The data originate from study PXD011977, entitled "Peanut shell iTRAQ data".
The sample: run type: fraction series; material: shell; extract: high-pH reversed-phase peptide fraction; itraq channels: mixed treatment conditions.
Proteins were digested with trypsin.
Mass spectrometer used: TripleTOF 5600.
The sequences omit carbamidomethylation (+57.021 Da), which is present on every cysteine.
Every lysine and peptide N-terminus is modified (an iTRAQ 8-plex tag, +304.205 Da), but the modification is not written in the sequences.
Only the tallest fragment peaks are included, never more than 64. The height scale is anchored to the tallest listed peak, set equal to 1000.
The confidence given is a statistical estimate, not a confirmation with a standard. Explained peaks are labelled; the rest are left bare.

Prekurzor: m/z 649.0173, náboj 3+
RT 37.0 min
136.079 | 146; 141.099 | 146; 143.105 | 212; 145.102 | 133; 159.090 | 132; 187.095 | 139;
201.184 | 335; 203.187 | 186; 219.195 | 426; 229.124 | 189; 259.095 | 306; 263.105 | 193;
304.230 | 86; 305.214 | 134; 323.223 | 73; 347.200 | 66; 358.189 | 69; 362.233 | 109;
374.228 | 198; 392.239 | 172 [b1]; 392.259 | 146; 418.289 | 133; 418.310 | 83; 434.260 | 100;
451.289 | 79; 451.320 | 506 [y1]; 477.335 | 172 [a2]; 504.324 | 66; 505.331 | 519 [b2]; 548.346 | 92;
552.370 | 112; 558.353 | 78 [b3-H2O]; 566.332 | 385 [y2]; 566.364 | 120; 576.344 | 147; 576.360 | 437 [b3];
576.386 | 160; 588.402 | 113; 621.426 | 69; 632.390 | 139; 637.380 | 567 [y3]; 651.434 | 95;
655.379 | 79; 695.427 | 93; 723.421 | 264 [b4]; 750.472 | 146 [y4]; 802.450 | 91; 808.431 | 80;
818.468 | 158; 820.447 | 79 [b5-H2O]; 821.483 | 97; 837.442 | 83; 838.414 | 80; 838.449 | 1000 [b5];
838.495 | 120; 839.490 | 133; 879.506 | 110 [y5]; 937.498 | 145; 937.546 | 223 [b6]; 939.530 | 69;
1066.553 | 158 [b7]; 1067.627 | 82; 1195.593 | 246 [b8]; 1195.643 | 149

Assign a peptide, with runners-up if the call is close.
SLAFDVEELADK
Reliability: 99%

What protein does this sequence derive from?
AB hydrolase-1 domain-containing protein (Ahy_B02g057444, A0A445AC27), residues 124 to 135 (other genes whose proteins hold it: 2).